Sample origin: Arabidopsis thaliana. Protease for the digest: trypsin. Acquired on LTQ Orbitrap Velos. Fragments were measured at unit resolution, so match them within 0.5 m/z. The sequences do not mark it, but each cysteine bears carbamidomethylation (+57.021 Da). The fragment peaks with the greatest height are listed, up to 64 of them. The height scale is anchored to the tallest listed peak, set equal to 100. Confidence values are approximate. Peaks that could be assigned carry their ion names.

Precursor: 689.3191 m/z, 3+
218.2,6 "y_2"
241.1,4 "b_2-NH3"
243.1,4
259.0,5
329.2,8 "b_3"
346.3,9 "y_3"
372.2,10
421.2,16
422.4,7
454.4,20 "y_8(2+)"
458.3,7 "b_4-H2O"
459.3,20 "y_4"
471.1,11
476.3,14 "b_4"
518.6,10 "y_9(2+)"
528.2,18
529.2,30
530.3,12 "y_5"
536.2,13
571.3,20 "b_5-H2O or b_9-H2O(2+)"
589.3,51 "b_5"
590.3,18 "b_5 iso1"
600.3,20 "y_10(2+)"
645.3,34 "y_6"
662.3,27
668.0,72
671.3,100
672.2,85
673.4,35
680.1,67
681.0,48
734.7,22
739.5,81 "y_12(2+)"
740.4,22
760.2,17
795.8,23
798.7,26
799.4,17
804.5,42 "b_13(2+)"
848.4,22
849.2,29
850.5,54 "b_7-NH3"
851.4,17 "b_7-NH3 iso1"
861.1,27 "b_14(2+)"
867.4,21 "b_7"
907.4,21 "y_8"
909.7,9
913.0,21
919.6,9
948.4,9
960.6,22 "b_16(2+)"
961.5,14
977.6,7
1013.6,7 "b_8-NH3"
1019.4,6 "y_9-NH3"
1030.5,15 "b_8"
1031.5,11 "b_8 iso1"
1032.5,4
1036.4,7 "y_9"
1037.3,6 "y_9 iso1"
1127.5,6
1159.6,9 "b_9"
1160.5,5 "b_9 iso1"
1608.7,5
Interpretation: [+27.9949]-KTAFIDYYEM[+15.9949]DDALQAK (medium, 70%); KT[+27.9949]AFIDYYEM[+15.9949]DDALQAK (very low, 10%); K[+27.9949]TAFIDYYEM[+15.9949]DDALQAK (very low, 5%)
Neutral mass: 2064.935 Da